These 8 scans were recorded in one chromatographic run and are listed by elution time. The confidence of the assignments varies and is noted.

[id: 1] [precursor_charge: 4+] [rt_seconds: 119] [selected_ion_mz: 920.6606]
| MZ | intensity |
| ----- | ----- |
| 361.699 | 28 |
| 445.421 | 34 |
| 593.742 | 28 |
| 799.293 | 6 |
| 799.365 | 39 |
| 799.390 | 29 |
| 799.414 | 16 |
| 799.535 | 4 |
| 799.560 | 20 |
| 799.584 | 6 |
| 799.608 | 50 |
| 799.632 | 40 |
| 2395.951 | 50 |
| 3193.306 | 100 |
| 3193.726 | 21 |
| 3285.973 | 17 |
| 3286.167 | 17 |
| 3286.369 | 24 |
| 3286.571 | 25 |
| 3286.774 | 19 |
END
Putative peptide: unidentified

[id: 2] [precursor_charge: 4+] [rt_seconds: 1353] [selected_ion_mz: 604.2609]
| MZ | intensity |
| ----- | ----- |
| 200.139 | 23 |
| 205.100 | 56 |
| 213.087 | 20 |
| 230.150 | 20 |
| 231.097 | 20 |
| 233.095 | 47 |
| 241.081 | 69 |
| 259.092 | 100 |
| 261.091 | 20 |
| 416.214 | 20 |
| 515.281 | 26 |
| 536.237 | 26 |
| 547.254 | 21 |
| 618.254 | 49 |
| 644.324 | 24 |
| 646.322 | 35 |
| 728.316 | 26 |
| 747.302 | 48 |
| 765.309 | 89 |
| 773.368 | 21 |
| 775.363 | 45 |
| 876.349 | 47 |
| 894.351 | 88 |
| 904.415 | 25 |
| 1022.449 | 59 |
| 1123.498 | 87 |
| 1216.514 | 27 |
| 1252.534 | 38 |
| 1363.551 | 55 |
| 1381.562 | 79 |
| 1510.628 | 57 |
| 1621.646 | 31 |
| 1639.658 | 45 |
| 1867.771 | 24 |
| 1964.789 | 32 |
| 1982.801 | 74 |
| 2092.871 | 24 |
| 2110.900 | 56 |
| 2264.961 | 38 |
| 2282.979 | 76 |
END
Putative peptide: none found

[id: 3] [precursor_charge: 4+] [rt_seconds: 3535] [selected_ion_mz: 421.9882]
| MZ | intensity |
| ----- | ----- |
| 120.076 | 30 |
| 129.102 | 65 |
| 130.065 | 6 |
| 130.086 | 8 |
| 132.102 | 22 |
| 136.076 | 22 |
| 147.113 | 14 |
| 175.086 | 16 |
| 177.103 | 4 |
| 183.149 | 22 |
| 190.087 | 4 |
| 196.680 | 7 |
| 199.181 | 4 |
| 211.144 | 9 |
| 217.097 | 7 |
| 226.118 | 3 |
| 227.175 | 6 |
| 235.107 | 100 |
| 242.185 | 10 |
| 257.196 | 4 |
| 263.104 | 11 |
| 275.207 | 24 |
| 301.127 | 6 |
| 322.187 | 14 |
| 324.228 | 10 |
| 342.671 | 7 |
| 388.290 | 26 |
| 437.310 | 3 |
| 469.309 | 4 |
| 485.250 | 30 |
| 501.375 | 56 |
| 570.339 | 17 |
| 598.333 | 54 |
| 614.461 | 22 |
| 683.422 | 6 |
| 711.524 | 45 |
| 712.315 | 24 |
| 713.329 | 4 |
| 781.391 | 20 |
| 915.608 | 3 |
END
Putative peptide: no peptide assigned

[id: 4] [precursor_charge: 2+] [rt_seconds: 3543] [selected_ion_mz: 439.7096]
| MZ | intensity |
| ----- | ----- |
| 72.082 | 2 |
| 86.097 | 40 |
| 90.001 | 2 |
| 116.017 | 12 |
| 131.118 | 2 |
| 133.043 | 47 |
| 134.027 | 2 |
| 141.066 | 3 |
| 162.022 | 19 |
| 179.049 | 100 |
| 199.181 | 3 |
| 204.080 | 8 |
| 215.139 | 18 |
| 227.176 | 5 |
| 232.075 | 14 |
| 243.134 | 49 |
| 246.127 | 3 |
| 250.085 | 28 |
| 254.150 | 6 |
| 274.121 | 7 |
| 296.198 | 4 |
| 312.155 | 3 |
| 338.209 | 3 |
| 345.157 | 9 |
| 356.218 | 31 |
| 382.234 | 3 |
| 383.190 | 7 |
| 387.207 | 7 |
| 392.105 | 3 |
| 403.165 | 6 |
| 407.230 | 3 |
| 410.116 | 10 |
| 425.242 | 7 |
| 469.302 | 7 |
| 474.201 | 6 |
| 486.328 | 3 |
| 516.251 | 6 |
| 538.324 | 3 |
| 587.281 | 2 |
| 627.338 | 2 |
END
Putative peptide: not identified

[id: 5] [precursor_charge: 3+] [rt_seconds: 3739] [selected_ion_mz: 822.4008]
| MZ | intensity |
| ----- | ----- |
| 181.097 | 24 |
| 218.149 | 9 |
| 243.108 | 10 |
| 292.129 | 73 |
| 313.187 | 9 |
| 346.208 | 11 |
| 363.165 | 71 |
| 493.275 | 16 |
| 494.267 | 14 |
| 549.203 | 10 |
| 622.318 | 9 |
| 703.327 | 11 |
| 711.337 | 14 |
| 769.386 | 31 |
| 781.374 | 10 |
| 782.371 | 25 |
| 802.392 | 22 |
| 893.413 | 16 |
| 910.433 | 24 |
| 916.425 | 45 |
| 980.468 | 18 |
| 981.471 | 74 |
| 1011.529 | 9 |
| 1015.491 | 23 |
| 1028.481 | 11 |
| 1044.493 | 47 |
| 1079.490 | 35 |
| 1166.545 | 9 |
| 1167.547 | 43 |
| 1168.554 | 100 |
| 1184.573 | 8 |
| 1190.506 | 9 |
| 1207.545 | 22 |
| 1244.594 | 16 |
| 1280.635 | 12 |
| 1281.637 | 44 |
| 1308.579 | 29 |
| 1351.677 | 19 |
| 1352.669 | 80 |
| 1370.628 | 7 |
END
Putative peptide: no confident match

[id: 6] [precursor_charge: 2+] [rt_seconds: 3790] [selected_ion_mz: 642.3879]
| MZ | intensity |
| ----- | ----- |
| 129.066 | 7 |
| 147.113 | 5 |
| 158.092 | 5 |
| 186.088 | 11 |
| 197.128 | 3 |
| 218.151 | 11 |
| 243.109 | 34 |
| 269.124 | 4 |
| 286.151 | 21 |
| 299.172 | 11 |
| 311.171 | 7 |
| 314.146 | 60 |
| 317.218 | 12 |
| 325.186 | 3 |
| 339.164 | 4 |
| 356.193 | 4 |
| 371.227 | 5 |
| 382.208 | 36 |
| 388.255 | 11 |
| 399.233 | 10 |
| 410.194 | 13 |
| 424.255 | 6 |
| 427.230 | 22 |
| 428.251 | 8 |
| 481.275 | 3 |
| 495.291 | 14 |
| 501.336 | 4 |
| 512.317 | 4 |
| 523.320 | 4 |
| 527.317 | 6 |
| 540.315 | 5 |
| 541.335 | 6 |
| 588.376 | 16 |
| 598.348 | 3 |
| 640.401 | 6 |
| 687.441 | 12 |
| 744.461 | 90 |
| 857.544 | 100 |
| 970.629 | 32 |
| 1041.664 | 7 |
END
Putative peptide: unassigned

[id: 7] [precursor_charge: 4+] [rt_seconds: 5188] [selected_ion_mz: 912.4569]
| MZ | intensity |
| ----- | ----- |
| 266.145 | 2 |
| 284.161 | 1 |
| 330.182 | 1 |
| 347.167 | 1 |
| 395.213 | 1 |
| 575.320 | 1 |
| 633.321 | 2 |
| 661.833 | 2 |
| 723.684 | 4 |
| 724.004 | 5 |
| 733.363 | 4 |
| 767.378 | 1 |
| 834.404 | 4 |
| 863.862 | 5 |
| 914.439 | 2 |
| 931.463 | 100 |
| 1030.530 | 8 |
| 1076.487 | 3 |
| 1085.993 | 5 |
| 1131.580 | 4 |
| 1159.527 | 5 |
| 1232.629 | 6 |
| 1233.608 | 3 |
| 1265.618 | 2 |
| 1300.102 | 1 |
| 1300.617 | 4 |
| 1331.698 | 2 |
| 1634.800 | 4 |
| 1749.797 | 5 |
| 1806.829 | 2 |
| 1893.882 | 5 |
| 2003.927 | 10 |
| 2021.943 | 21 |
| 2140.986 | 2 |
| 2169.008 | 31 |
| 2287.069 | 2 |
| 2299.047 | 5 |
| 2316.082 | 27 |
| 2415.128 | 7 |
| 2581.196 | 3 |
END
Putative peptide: unassigned

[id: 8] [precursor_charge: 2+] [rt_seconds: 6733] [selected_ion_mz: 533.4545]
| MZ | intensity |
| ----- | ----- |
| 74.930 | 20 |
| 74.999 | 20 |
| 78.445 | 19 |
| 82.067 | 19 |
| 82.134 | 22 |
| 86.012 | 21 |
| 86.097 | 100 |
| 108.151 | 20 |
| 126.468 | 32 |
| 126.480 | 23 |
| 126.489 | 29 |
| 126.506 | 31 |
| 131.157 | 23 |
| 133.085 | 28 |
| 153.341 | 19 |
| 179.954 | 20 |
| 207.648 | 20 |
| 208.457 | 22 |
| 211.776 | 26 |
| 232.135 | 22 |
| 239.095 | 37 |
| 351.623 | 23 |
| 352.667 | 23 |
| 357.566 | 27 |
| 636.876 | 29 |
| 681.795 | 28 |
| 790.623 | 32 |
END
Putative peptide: unassigned

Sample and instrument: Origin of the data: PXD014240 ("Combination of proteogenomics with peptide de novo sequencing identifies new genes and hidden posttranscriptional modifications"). This one is from Sordaria macrospora. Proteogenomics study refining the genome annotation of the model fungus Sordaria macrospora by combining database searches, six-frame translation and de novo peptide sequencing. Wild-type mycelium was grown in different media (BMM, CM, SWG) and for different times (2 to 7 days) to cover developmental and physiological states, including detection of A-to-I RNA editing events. Experimental condition: strain: R19027 (wild type); genotype: wild type; genome: PRJNA391581; material: mycelium; time: 7 days; medium: BMM liquid medium; method: trypsin digestion, pH 8. The proteins had been digested by trypsin.